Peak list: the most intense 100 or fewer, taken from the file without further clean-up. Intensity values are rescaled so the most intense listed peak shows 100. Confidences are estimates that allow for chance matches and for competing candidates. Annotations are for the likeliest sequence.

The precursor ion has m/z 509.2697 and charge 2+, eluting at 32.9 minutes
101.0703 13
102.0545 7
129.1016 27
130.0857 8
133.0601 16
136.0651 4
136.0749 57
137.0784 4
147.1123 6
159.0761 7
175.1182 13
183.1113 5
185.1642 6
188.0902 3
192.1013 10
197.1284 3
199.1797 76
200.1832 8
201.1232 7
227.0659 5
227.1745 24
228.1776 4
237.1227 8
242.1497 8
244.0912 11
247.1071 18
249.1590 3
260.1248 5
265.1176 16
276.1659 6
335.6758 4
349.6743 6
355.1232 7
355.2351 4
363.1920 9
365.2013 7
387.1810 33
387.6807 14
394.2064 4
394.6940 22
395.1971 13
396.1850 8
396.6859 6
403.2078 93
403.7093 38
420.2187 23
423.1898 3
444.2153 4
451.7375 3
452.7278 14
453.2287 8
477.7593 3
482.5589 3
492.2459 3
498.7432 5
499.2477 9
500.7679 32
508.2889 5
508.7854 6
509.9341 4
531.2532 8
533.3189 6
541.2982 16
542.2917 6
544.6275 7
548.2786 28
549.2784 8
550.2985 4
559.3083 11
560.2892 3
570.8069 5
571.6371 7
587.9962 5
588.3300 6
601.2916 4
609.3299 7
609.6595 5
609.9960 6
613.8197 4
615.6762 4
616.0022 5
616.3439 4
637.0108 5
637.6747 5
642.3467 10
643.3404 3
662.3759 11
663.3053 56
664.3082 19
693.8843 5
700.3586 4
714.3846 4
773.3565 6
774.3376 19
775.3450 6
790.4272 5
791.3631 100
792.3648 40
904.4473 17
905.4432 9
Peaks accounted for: 175.12 (y1 +R); 276.17 (y2 +T); 420.22 (y4 +GS); 548.28 (y5 +Q); 663.31 (y6 +D); 791.36 (y7 +Q); 396.19 (y7 2+); 904.45 (y8 +L); 452.73 (y8 2+); 227.17 (b2 +IL); 355.24 (b3 +Q); 531.25 (y5-NH3); 773.36 (y7-H2O); 774.34 (y7-NH3); 387.18 (y7-H2O 2+); 444.22 (y8-NH3 2+); 199.18 (a2); 242.15 (LQ internal); 244.09 (QD internal); 101.07 (immonium Q); 200.18 (a2 13C); 228.18 (b2 13C); 387.68 (y7-H2O 2+ 13C); 396.69 (y7 2+ 13C); 453.23 (y8 2+ 13C); 549.28 (y5 13C); 664.31 (y6 13C); 775.35 (y7-NH3 13C); 792.36 (y7 13C); 905.44 (y8 13C)
ID: ILQDQGSTR
Estimated confidence: 99%
Mods: none
Matched intensity: 47%
Backbone bonds with an ion: 7 of 8
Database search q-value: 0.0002
Taxon: Enterocloster hominis
Precursor neutral mass: 1016.525 Da
Residues the ladder does not order: G6-S7

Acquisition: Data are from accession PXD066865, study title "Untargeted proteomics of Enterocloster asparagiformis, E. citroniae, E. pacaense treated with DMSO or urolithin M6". The sample: material: cell lysate; treatment: vehicle (DMSO); time: 4 h. The digest was prepared with trypsin. The measurements were made on Orbitrap Fusion.